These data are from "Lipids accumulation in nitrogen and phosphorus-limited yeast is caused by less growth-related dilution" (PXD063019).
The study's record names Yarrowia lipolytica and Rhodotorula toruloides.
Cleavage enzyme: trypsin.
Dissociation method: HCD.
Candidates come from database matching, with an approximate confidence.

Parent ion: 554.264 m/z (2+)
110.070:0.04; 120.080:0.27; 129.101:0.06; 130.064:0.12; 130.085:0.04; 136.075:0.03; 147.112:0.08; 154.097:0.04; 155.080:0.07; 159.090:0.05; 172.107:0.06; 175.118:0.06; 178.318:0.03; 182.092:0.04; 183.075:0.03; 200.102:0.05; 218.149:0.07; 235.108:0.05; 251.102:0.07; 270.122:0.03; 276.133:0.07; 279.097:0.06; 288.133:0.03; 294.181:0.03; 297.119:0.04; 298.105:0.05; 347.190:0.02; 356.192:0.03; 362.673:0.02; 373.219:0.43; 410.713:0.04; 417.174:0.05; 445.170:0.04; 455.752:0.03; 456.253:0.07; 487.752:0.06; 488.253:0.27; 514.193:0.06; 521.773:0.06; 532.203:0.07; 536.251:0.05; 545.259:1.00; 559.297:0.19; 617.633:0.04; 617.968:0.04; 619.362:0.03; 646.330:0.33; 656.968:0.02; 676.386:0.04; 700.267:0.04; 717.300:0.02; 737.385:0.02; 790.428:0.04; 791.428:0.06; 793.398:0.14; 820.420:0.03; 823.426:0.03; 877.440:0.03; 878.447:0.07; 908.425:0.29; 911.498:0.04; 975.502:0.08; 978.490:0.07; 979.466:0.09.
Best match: QADFSWPTR 99%
Elemental formula: C50H70N14O15; Cleavages seen: 7 of 8; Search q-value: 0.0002; Measured neutral mass: 1106.513 Da; Order not fixed by the main ion series: P7-T8
Ions assigned: 175.118 is y1 | 373.219 is y3 | 559.297 is y4 | 646.330 is y5 | 793.398 is y6 | 908.425 is y7 | 979.466 is y8 | 200.102 is b2 | 356.192 is y3-NH3 | 182.092 is b2-H2O | 183.075 is b2-NH3 | 297.119 is b3-H2O | 298.105 is b3-NH3 | 445.170 is b4-NH3 | 532.203 is b5-NH3 | 717.300 is b6-H2O | 172.107 is a2 | 545.259 is precursor-H2O^2 | 235.108 is internal-FS | 120.080 is immonium F | 159.090 is immonium W